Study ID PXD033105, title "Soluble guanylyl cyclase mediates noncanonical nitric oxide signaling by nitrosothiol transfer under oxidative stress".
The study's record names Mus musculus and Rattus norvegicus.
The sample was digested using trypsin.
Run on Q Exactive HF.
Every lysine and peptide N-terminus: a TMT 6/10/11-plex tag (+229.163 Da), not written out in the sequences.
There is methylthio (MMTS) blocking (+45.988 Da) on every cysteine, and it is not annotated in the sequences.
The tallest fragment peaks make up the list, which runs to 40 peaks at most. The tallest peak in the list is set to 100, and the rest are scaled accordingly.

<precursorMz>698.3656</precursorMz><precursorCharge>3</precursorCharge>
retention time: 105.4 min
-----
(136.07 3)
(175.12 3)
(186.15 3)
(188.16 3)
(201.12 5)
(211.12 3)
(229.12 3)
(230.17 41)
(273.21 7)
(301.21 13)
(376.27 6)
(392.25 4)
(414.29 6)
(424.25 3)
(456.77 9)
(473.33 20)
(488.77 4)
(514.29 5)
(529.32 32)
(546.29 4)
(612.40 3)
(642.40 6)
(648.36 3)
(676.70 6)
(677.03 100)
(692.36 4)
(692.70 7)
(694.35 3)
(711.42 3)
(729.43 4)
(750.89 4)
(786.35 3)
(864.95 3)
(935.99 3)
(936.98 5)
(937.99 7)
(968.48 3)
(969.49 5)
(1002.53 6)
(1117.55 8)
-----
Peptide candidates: {"ALDISASDDEM(ox)ARPK": "high, 99%"}
PTMs: oxidation on M11
Molecular formula: C82[13C]8H151N21[15N]2O31S
Calculated mass: 2092.0876 Da
Error: -6.0 ppm
Protein's organism: Rattus norvegicus
Neutral mass: 2092.075 Da
Order not shown by the fragments: A6-D8, M11-R13
Peak assignments: cleaved tag (230.17); a1 (273.21); b1 (301.21); y1 (376.27); y5-CH4SO++ (392.25); b2 (414.29); y5++ (424.25); y6-CH4SO++ (456.77); y2 (473.33); y6++ (488.77); y7-CH4SO++ (514.29); b3 (529.32); y7++ (546.29); y3-NH3 (612.40); b4 (642.40); prec-CH4SO+++ (677.03); prec-H2O+++ (692.36); prec-NH3+++ (692.70); b5-H2O (711.42); b5 (729.43); b8 (1002.53); b9 (1117.55)